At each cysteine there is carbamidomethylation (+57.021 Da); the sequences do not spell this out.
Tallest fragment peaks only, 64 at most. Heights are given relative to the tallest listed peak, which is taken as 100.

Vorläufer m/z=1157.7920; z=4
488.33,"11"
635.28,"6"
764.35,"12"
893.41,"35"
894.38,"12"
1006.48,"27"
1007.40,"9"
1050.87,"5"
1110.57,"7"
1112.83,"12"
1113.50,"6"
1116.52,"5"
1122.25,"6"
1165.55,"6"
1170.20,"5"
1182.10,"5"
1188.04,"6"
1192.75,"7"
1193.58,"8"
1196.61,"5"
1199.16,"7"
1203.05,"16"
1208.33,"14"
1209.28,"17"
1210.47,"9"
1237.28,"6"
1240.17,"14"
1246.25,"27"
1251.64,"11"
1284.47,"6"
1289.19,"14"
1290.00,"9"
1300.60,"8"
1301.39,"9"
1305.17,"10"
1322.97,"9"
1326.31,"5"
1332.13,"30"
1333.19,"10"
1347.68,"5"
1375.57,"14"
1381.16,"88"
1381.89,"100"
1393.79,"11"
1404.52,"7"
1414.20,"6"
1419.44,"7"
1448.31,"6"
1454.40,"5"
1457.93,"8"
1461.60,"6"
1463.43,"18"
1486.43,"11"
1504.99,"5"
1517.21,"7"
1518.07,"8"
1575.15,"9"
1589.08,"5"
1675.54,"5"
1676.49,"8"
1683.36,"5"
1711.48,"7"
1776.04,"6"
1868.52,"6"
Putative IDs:
1. LEPGKEYLIM[+15.9949]GLDGATYDLEGHPQYLLDSNSWIEEM[+15.9949]PSER, 90%
Modifications: oxidation on M10 and oxidation on M36 | Chemical formula: C204H307N49O70S2 | Precursor mass error: -0.5 ppm | Matched intensity: 47% | Bonds covered: 12 of 39
Fragment assignments: 1381.16 y23^2+, 893.41 y7, 1332.13 b35^3+, 1006.48 y8, 1246.25 b33^3+, 1203.05 y20^2+, 1208.33 b32^3+, 1289.19 b34^3+, 764.35 y6, 1112.83 b20^2+, 894.38 y7 iso1, 1393.79 y11, 488.33 y4, 1007.40 y8 iso1, 1575.15 b28^2+, 1322.97 b24^2+, 1193.58 y20-H2O^2+, 1517.21 b27^2+, 635.28 y5, 1868.52 b33^2+, 1675.54 b30^2+

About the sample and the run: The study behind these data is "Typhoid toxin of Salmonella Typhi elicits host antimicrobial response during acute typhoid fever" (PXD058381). Species: Homo sapiens. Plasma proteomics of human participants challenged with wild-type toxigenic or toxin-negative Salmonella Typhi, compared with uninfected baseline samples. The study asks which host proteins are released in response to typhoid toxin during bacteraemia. Sample conditions: material: blood plasma, immunodepleted of 14 abundant proteins. Proteolysis: trypsin. Run on LTQ Orbitrap Elite, fragmented with CID. Fragment masses are of low resolution, good to about 0.5 m/z.